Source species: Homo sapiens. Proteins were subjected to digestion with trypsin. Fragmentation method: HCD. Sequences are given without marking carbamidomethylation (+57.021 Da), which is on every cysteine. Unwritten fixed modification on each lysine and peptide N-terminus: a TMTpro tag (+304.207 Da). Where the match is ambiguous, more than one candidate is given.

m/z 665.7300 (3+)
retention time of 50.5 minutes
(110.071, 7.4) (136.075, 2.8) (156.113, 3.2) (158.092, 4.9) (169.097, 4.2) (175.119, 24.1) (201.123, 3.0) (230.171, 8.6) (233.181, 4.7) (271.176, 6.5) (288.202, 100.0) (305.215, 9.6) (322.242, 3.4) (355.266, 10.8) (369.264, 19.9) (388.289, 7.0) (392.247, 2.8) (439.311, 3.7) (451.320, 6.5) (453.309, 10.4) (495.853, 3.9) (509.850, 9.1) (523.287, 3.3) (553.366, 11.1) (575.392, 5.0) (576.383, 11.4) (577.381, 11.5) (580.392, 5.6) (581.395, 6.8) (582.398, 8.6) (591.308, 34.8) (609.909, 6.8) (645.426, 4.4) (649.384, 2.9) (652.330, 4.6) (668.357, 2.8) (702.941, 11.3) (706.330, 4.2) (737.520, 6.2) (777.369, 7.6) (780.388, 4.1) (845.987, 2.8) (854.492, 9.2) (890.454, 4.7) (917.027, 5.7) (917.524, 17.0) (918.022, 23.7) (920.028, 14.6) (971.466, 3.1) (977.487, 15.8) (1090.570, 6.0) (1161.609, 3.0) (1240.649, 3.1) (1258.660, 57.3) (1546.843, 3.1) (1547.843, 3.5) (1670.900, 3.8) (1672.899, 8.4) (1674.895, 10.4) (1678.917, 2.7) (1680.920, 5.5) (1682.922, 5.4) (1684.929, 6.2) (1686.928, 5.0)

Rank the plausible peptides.
KPAISLADSTDLR
Posterior probability: 99%

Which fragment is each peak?
175.12: y1 +R | 288.20: y2 +L | 591.31: y5 +STD | 706.33: y6 +D | 777.37: y7 +A | 890.45: y8 +L | 977.49: y9 +S | 1090.57: y10 +I | 1161.61: y11 +A | 1258.66: y12 +P | 737.52: b1 +K | 369.26: b1 2+ | 453.31: b3 2+ +PA | 509.85: b4 2+ +I | 553.37: b5 2+ +S | 609.91: b6 2+ +L | 645.43: b7 2+ +A | 702.94: b8 2+ +D | 854.49: b11 2+ +STD | 158.09: y1-NH3 | 271.18: y2-NH3 | 1240.65: y12-H2O | 845.99: b11-NH3 2+ | 169.10: int. PA | 201.12: int. IS | 305.22: cleaved tag